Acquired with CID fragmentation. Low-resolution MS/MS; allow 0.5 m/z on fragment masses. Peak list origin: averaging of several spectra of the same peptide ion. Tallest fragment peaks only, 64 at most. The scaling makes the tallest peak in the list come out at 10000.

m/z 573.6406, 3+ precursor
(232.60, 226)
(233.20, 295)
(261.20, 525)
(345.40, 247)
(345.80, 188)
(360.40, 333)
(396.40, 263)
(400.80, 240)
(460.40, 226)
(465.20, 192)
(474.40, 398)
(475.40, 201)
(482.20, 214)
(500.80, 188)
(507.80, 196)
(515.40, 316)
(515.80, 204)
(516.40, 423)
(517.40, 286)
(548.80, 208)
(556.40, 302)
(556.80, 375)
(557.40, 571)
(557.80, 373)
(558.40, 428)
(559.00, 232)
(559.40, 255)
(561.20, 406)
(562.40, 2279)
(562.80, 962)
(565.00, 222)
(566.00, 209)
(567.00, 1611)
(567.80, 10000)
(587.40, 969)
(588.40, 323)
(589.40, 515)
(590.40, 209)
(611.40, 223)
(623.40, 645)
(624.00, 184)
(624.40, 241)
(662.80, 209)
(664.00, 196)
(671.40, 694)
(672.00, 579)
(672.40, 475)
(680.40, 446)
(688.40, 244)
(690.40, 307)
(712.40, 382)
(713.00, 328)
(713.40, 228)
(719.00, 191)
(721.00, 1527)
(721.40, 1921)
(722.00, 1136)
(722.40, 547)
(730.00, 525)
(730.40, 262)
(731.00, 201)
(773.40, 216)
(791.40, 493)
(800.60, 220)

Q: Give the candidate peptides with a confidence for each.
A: LFVGGLNVQTTDEGLR - 99%

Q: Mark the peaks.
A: [(233.20, "a(2)"), (261.20, "b(2)"), (567.00, "y(10)^2"), (567.80, "p-18^3"), (587.40, "b(6)"), (588.40, "b(6) 13C"), (589.40, "y(5)"), (590.40, "y(5) 13C"), (680.40, "y(13)^2"), (690.40, "y(6)"), (721.00, "y(14)-18^2"), (791.40, "y(7)"), (800.60, "b(8)")]